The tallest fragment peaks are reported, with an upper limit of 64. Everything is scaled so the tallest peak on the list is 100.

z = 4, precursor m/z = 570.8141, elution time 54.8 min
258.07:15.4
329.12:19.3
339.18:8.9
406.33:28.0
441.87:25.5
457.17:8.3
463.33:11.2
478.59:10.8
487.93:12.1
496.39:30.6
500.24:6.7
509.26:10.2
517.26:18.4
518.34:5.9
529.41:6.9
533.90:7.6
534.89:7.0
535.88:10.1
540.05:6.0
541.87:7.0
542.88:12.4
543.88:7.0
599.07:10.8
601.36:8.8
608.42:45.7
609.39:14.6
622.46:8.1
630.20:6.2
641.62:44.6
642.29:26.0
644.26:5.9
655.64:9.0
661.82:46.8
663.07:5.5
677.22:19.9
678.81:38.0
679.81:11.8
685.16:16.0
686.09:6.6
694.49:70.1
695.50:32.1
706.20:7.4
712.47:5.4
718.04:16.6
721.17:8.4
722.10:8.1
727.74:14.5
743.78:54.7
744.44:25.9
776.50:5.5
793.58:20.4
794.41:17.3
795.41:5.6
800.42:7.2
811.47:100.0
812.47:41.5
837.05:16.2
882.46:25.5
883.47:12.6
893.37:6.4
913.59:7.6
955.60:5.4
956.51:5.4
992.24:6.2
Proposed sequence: VPTPNVSVVDLTC(+57.02)RLEK(+57.02)PAK
Certainty: 45%
Next best: VPTPNVSVVD(+57.02)LTC(+57.02)RLEKPAK (10%); VPTPNVSVVDLTC(+57.02)RLE(+57.02)KPAK (10%); VPTPNVSVVDLTC(+57.02)RLEKPAK(+57.02) (5%); other (30%)
Same sequence; the site is what is uncertain.
Precursor neutral mass: 2279.227 Da
Marked peaks, taking the likeliest candidate:
y4: 500.24
y11^2+: 694.49
y12^2+ +V: 743.78
y13^2+ +V: 793.58
y14^2+ +S: 837.05
y17^2+ +PNV: 992.24
y17^3+: 661.82
b5: 509.26
b6 +V: 608.42
b9 +SVV: 893.37
b8-18: 776.50
b6 13C: 609.39

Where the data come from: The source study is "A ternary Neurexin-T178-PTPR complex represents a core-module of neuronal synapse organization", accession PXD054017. Species listed for the study: Mus musculus and Rattus norvegicus. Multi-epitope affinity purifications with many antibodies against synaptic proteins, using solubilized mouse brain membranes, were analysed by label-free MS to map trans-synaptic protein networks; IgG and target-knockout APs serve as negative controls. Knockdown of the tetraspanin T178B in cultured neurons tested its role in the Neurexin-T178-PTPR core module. Sample conditions: material: brain membrane fraction; treatment: affinity purification with anti-GBRG2; method: Orbitrap Elite, CID top10. Peptides were generated by digestion with trypsin. The technique used to fragment the peptides was CID. Fragments were measured at unit resolution, so match them within 0.5 m/z.